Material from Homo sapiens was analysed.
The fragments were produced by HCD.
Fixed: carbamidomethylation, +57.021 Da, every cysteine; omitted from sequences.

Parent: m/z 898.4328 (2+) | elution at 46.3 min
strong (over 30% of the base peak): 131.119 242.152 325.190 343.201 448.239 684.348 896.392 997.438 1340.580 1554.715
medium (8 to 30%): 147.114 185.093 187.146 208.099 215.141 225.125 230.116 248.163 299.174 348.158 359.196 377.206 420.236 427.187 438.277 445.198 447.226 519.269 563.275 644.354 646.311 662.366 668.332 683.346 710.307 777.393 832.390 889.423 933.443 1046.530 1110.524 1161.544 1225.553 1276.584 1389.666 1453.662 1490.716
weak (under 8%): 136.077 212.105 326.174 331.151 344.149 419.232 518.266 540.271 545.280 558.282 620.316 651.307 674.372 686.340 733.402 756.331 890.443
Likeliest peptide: IQTLDDLTWM[Oxidation]DAETK
Match confidence: high
Next best: -
Mods: oxidation on M10 | Precursor mass error: +9.2 ppm | Intensity explained: 74% | Backbone bonds with an ion: 13 of 14 | Protein: Neprilysin (MME, P08473) | Protein positions: 452-466 | Observed mass: 1794.851 Da | Order not fixed by the main ion series: I1-Q2
Peak assignments:
ion	m/z
b2	242.152
y8	997.438
y13	1554.715
b3	343.201
y7	896.392
y11	1340.580
b3-H2O	325.190
y4	448.239
b2-NH3	225.125
y13-CH4SO	1490.716
y6	710.307
y2	248.163
y5	563.275
y10	1225.553
y7-CH4SO	832.390
y8-CH4SO	933.443
y12	1453.662
y9	1110.524
y11-CH4SO	1276.584
int TL-CO	187.146
y6-CH4SO	646.311
int TLDD	445.198
int TL	215.141
y3-H2O	359.196
y9-CH4SO	1046.530
y12-CH4SO	1389.666
b4-H2O	438.277
y1	147.114
y3	377.206
precursor-H2O++	889.423
int QT	230.116
b6-H2O	668.332
b3-NH3	326.174
int LDD	344.149
int QT-H2O	212.105
b6	686.340